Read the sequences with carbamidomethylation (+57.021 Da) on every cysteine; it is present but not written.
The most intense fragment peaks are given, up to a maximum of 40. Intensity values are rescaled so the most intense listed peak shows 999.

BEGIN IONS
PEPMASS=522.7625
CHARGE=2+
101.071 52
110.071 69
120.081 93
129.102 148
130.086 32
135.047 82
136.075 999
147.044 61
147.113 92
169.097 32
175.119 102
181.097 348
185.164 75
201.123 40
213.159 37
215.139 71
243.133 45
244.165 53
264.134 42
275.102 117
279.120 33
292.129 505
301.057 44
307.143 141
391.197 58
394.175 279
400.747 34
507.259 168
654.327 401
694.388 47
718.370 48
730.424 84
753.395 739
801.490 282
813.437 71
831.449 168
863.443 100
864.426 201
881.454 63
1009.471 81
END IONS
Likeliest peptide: YQVFLSCK 99%
Calculated monoisotopic mass: 1043.5110 Da; Explained intensity: 70%
What each peak is:
101.07: Imm-Q
120.08: Imm-F
129.10: y1-H2O
130.09: y1-NH3
136.08: Imm-Y
147.11: y1
201.12: int LS
264.13: a2
275.10: b2-NH3
292.13: b2
307.14: y2
391.20: b3
394.18: y3
507.26: y4
654.33: y5
753.40: y6
863.44: y7-H2O
864.43: y7-NH3
881.45: y7

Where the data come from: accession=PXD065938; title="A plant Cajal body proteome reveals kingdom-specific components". Taxon: Nicotiana benthamiana. The protease used was trypsin. These are deconvoluted peaks, so an ion of higher charge, the precursor included, can appear at its 1+ m/z.